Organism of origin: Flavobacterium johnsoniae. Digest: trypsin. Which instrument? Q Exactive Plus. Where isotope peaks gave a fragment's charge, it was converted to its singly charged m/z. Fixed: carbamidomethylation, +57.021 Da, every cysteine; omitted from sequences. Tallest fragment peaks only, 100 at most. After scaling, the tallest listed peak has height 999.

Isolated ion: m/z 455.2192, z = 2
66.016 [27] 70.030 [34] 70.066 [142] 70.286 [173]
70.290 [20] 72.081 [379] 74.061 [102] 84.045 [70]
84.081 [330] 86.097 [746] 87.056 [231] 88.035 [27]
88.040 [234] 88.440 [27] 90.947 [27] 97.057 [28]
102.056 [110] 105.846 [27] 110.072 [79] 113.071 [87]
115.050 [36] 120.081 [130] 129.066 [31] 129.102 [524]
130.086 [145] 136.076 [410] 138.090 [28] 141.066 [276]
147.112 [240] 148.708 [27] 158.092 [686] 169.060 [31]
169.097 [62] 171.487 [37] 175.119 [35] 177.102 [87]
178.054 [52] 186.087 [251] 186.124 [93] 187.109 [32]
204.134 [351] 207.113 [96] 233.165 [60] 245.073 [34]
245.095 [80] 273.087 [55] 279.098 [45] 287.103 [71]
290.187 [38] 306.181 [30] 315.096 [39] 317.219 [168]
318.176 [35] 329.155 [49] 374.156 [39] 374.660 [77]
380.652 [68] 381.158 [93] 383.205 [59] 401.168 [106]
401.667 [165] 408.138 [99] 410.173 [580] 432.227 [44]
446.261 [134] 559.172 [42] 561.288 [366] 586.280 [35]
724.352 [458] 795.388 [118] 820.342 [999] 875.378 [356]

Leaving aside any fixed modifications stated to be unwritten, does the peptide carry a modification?
No modification to report.

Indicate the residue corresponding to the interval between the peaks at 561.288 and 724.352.
The difference is 163.064, which corresponds to tyrosine (Y), residue mass 163.063.

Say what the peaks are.
147.112 (y1 +K), 204.134 (y2 +G), 317.219 (y3 +L), 446.261 (y4 +E), 561.288 (y5 +D), 724.352 (y6 +Y), 795.388 (y7 +A), 186.087 (b2 +NA), 129.102 (y1-H2O), 130.086 (y1-NH3), 186.124 (y2-H2O), 187.109 (y2-NH3), 169.060 (b2-NH3), 87.056 (a1), 158.092 (a2), 408.138 (int(YDE)), 84.045 (imm E-H2O), 84.081 (imm K-NH3), 86.097 (imm L/I), 88.040 (imm D), 102.056 (imm E), 136.076 (imm Y)

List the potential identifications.
NAYDELGK
Reliability: 0.99

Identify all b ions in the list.
b2.

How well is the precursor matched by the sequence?
-0.1 ppm, based on a calculated m/z of 455.2193.

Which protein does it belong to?
Alpha/beta hydrolase (SAMN05444388_10819, A0A1M5R5F9), residues 313 to 320; it is shared, with other genes numbering 1.